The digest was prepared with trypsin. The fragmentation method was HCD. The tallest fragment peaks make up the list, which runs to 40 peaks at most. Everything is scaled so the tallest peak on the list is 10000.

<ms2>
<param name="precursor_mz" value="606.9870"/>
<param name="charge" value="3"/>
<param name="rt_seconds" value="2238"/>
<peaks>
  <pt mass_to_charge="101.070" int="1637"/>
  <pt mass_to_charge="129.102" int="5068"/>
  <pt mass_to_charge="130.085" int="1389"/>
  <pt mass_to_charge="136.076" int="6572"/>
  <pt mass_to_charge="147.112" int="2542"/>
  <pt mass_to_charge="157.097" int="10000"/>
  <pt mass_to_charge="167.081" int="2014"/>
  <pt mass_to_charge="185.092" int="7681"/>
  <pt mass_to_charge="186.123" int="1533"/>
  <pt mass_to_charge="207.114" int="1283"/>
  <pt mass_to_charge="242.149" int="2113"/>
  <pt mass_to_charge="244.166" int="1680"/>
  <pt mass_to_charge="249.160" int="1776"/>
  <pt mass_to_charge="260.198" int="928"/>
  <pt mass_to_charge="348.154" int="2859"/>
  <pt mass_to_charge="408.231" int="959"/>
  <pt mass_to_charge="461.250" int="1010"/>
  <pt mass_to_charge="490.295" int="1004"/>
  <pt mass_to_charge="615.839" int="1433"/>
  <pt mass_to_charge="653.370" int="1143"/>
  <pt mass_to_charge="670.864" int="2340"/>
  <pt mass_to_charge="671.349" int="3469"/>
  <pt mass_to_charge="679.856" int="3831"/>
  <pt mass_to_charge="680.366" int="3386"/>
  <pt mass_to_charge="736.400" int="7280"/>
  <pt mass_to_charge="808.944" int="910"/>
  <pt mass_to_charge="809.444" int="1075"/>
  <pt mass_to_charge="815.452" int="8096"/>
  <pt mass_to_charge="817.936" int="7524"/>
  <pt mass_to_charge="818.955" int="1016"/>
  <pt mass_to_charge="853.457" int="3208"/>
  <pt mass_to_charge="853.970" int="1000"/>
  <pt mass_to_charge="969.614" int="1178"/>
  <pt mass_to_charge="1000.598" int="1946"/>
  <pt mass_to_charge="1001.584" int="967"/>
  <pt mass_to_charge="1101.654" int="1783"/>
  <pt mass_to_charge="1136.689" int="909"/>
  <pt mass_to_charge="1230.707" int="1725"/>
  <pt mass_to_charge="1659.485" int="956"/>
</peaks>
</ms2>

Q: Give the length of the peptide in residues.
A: It has 16 residues.

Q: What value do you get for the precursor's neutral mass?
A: By the relation M = (m/z − 1.00728) × 3, M is 1817.939 Da.

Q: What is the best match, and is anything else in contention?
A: (ac)-AAYLQETGKPLDETLK (prob. 99%)

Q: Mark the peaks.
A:
- 147.112: y1
- 260.198: y2
- 490.295: y4
- 815.452: y7
- 408.231: y7(2+)
- 615.839: y11(2+)
- 679.856: y12(2+)
- 736.400: y13(2+)
- 817.936: y14(2+)
- 853.457: y15(2+)
- 185.092: b2
- 348.154: b3
- 129.102: y1-H2O
- 130.085: y1-NH3
- 670.864: y12-H2O(2+)
- 671.349: y12-NH3(2+)
- 808.944: y14-H2O(2+)
- 167.081: b2-H2O
- 157.097: a2
- 186.123: int. GK
- 242.149: int. LQ
- 101.070: Q immonium
- 136.076: Y immonium
- 809.444: y14-H2O(2+) M+1

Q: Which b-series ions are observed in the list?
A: b2 and b3.

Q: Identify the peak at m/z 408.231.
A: m/z 408.231 = y7(2+); the last 7 residues (PLDETLK), charge 2+.